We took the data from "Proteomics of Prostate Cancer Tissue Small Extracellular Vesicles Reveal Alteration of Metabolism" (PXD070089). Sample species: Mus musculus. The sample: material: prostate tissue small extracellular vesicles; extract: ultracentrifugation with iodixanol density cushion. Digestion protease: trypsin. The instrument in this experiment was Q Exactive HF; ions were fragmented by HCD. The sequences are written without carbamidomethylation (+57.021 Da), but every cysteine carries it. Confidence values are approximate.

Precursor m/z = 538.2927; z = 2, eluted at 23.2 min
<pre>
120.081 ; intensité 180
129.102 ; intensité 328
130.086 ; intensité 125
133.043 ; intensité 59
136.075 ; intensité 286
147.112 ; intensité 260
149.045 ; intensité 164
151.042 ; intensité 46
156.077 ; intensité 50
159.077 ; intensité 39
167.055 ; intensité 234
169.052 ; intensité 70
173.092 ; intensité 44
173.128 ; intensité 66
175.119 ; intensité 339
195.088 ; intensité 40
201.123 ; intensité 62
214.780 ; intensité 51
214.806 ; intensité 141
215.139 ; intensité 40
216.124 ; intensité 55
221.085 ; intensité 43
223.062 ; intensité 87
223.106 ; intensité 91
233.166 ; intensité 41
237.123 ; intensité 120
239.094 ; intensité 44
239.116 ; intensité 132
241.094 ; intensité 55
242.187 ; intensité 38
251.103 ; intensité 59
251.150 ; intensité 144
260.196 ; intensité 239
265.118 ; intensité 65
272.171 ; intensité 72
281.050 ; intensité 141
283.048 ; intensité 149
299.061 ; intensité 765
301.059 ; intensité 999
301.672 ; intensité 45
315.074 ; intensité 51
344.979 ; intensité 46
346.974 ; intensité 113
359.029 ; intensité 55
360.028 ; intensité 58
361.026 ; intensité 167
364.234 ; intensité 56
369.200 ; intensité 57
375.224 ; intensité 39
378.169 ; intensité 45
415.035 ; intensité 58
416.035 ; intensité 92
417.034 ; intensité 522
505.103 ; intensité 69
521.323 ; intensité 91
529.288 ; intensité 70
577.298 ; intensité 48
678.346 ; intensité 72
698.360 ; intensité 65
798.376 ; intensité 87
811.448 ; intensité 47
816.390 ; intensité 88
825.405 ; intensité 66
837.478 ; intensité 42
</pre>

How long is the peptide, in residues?
Length: 9 residues.

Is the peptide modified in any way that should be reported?
No, none.

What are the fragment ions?
y(1)	147.112
y(2)	260.196
y(3)	375.224
y(7)	837.478
b(2)	239.116
b(7)	816.390
y(1)-18	129.102
y(1)-17	130.086
y(2)-18	242.187
b(7)-18	798.376
p-18^2	529.288
imm(Y)	136.075

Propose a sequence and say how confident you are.
HTLSYVDIK (almost certain)

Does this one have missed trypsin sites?
Zero.

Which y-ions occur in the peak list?
y1, y2, y3 and y7.